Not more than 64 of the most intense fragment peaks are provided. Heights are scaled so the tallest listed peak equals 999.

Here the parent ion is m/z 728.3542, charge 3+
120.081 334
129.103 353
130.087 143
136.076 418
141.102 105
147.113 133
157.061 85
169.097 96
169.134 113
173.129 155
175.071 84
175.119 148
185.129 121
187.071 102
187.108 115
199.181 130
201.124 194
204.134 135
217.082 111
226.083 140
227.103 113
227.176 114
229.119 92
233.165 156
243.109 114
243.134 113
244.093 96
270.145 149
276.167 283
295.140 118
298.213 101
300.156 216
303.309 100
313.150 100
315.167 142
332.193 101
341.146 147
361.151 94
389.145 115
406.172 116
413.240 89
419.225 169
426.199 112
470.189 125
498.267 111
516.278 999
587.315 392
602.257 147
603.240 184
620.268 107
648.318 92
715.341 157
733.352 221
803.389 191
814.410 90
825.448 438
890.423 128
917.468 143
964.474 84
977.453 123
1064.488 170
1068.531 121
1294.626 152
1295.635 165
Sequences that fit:
- QNYVDLVSSLSSSSEAPSQGK (confidence 99%)
Mods: none
Formula: C91H147N25O37
Monoisotopic mass: 2182.0390 Da
Precursor error: +0.8 ppm
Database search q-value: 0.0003
From protein: Enoyl-CoA delta isomerase 2 (Eci2, Q9WUR2)
Protein positions: 107-127
Observed mass: 2182.041 Da
Residues the ladder does not order: Q1-N2, V4-D5, V7-L10, S14-E15
Fragment matches: 129.103 (y1-H2O); 130.087 (y1-NH3); 136.076 (Imm-Y); 141.102 (AP-CO internal); 147.113 (y1); 157.061 (SS-H2O internal); 169.097 (AP internal); 173.129 (SL-CO internal); 175.071 (SS internal); 187.108 (y2-NH3); 201.124 (SL internal); 204.134 (y2); 217.082 (SE internal); 226.083 (b2-NH3); 229.119 (DL internal); 243.109 (b2); 295.140 (PSQ-H2O internal); 313.150 (PSQ internal); 315.167 (y3-NH3); 332.193 (y3); 389.145 (b3-NH3); 406.172 (b3); 419.225 (y4); 498.267 (y5-H2O); 516.278 (y5); 587.315 (y6); 602.257 (b5-H2O); 603.240 (b5-NH3); 620.268 (b5); 715.341 (b6-H2O); 733.352 (b6); 803.389 (y8); 814.410 (b7-H2O); 890.423 (y9); 977.453 (y10); 1064.488 (y11)

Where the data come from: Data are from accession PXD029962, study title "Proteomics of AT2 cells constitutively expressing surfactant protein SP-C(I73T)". Derived from Mus musculus. Sample conditions: strain: C57BL/6J; material: isolated lung alveolar type 2 cells; genotype: Sftpc I73T knock-in (I73T/CreERT). The protein sample was treated with trypsin for digestion. Acquisition details: instrument Q Exactive HF, fragmentation HCD.